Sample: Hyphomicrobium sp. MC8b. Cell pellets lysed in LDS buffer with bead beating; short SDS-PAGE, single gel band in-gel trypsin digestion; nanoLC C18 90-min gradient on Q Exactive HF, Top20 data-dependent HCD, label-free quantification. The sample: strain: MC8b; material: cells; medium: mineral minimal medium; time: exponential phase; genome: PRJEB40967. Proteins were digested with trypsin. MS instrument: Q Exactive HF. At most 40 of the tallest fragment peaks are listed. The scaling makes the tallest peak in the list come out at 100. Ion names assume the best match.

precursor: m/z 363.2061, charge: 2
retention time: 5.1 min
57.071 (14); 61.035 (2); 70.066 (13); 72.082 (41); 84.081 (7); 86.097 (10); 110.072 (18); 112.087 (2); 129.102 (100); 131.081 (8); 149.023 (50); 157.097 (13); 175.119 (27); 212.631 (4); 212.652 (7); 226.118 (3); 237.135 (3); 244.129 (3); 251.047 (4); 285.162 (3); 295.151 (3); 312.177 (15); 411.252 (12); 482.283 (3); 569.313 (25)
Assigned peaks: 72.082 = imm(V), 110.072 = imm(H), 112.087 = imm(R-NH3), 129.102 = a2, 157.097 = b2, 175.119 = y1, 226.118 = b3-H2O, 237.135 = int(VH), 244.129 = b3, 285.162 = y5++, 295.151 = y2-NH3, 312.177 = y2, 482.283 = y4, 569.313 = y5
Leading candidate: GVSAVHR, probability 98%
Modified residues: none; Formula: C30H52N12O9; Monoisotopic mass: 724.3980 Da; Precursor mass error: -0.5 ppm; Matched intensity: 67%; Cleavages seen: 4 of 6